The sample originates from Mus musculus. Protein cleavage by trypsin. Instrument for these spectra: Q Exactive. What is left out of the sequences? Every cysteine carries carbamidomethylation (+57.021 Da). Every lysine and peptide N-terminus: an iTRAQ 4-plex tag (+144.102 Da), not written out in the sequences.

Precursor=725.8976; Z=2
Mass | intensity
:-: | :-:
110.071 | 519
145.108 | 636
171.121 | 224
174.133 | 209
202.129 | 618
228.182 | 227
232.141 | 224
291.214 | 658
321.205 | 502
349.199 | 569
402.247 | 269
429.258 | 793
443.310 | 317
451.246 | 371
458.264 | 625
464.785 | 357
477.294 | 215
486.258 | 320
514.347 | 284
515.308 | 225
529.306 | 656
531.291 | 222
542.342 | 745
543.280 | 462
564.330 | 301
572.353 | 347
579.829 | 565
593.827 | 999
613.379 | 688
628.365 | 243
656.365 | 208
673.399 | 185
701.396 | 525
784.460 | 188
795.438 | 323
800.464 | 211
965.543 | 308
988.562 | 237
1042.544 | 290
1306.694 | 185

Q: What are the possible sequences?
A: GFHGIKEEVF (confidence 99%)

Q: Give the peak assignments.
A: 593.827: b8(2+) | 529.306: b7(2+) | 145.108: cleaved tag | 458.264: a3 | 202.129: b1 | 349.199: b2 | 110.071: immonium H | 321.205: a2 | 543.280: b4 | 464.785: b6(2+) | 572.353: internal GIKE | 795.438: y5 | 486.258: b3 | 443.310: internal GIK | 965.543: y7 | 402.247: internal KE | 628.365: a5 | 531.291: internal KEE | 656.365: b5

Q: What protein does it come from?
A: L-lactate dehydrogenase C chain (Ldhc, P00342), residues 279 to 288.

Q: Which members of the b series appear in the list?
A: b1, b2, b3, b4, b5, b6, b7 and b8.

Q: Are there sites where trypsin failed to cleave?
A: 1 in total, after K6.